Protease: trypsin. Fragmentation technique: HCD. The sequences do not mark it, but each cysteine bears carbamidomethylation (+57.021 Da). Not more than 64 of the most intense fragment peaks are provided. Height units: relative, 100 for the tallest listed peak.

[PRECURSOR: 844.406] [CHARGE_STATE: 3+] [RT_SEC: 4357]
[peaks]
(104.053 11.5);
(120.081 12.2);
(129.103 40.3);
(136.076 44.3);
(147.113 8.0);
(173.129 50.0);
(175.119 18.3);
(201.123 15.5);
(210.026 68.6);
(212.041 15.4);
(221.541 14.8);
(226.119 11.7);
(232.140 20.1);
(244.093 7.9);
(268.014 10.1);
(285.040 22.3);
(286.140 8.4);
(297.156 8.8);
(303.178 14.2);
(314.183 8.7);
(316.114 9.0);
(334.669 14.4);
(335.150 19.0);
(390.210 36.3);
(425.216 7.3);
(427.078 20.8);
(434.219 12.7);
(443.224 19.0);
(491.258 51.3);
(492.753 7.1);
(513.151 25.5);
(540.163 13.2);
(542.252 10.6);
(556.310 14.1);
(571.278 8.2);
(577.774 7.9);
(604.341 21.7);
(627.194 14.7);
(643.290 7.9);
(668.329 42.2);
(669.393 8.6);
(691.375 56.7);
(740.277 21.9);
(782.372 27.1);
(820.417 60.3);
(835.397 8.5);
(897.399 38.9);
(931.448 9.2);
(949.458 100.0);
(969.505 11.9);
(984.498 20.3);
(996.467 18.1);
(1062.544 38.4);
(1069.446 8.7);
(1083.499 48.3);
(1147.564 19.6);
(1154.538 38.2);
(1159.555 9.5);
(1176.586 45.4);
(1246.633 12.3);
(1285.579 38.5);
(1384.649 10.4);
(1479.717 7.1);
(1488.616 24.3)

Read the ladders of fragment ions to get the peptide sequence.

Precursor (3+) at m/z 844.406: neutral mass 2530.196 Da.

The y ladder begins at 19.018 (water plus a proton) and is read from the C-terminus:
y1 175.119: +156.101 = R
y2 335.150: +160.031 = C(+57.02)
y3 434.219: +99.069 = V
y4 571.278: +137.059 = H
y5 668.329: +97.051 = P
y6 782.372: +114.043 = N
y7 897.399: +115.027 = D
y8 996.467: +99.068 = V
y9 1083.499: +87.032 = S
y10 1154.538: +71.039 = A
y11 1285.579: +131.041 = M
y12 1384.649: +99.070 = V
Last y ion to whole peptide (MH+): 1146.55 = a gap (residues unknown)

For the b series, read from the N-terminus and start from a proton (1.007):
b(n) 314.183: +313.176 = a gap (residues unknown)
b(n) 443.224: +129.041 = E
b(n) 556.310: +113.086 = L/I
b(n) 669.393: +113.083 = L/I
b(n) 984.498: +315.105 = a gap (could be E + W, in either order)
b(n) 1147.564: +163.066 = Y
b(n) 1246.633: +99.069 = V

These steps get as far as [gap 313.176]ELL[gap 315.105]YVMASVDNPHVCR, leaving the gaps open. Read L as L or I.

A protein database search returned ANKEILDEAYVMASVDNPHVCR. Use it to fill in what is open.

ANK accounts for the 313.176 gap (calc. 313.175).
DEA accounts for the 315.105 gap (calc. 315.107).
Peptide mass: 2530.194 Da (calculated).

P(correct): 99%
Fragment assignments: immonium M = 104.053 | immonium Y = 136.076 | y1 = 175.119 | y4++ = 286.140 | b3-NH3 = 297.156 | b3 = 314.183 | int. DEA = 316.114 | y5++ = 334.669 | y2 = 335.150 | b4-H2O = 425.216 | y3 = 434.219 | b4 = 443.224 | b9++ = 492.753 | y9++ = 542.252 | b5 = 556.310 | y4 = 571.278 | y10++ = 577.774 | y11++ = 643.290 | y5 = 668.329 | b6 = 669.393 | y6 = 782.372 | y7 = 897.399 | b9 = 984.498 | y8 = 996.467 | y9 = 1083.499 | b10 = 1147.564 | y10 = 1154.538 | b11 = 1246.633 | y11 = 1285.579 | y12 = 1384.649